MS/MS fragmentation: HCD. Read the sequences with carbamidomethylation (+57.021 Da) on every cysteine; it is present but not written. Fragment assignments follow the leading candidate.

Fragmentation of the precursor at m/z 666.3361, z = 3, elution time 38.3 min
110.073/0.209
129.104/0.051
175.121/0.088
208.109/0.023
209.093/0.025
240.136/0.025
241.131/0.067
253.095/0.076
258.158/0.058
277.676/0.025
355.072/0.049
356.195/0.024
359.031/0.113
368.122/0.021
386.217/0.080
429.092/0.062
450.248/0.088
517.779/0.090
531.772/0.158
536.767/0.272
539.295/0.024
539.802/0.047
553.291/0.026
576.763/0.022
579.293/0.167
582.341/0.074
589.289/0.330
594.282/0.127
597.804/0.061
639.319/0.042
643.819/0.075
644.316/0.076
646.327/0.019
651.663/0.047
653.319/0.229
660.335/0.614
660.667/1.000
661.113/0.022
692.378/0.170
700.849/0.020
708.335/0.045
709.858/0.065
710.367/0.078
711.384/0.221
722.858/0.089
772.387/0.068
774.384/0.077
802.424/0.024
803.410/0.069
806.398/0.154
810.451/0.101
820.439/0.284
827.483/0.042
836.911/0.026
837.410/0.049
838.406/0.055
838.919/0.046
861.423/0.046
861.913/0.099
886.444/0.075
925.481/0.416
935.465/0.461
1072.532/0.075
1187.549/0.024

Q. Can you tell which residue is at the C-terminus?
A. R (arginine).

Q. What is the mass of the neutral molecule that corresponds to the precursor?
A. The m/z less the proton mass (1.00728), all multiplied by 3, is 1995.986 Da.

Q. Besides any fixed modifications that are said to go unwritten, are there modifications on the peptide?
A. Yes, the peptide bears deamidation on Q3.

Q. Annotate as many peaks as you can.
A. y1 +R (175.121); y3 +QF (450.248); y4 +E (579.293); y5 +L (692.378); y6 +Q (820.439); y7 +D (935.465); y8 +H (1072.532); y8^2+ (536.767); y9 +D (1187.549); y9^2+ (594.282); y10^2+ +V (643.819); y11^2+ +E (708.335); y13^2+ +PV (806.398); b2^2+ +KK (129.104); b10^2+ (589.289); b11^2+ +Q (653.319); b12^2+ +L (709.858); b13^2+ +E (774.384); y6-18 (802.424); y6-17 (803.410); y14-18^2+ (861.913); b11-18^2+ (644.316); precursor-18^3+ (660.335); precursor-17^3+ (660.667); internal DH (253.095); internal DHD (368.122); H immonium (110.073)

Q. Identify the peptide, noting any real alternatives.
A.
1) KKQ[Deamidated]PVEVDHDQLEQFR (fairly confident, 85%)

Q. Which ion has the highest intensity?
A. The signal at m/z 660.667 is annotated precursor-17^3+: the whole peptide after loss of ammonia.

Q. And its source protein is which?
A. Carbonic anhydrase 5B, mitochondrial (CA5B, Q9Y2D0), residues 248 to 263.

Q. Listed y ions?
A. y1, y3, y4, y5, y6, y7, y8, y9, y10, y11 and y13.